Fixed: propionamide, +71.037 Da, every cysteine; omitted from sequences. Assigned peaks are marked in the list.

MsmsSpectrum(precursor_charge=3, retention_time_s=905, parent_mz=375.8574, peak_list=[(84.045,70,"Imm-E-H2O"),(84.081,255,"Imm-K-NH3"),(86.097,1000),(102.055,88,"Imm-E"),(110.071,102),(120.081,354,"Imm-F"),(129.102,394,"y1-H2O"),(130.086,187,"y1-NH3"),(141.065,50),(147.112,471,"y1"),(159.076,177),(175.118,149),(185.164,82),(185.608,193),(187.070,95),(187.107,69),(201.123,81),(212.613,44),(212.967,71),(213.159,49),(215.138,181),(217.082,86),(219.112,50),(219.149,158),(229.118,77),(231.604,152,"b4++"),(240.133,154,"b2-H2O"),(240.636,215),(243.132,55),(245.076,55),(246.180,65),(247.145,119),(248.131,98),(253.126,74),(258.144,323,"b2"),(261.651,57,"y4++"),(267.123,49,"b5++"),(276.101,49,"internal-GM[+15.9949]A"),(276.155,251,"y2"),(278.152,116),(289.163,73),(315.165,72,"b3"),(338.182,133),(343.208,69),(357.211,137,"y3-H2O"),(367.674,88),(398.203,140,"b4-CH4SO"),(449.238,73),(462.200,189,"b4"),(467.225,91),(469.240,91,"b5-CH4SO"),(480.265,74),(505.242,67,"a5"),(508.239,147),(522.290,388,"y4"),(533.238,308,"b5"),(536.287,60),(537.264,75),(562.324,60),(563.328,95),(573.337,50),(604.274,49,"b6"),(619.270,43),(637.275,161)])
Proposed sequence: KEGM[+15.9949]AAFVEK
P(correct): 0.99
Not ruled out: none
Molecular formula: C49H80N12O16S
Mass error: -2.9 ppm
Matched intensity: 47%
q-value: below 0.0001
Observed mass: 1124.550 Da
Residues whose order the peaks leave open: K1-E2, F7-V8

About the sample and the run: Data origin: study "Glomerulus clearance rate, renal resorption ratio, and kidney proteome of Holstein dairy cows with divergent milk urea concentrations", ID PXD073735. Sample origin: Bos taurus. enzyme=trypsin. These spectra were measured on Q Exactive HF.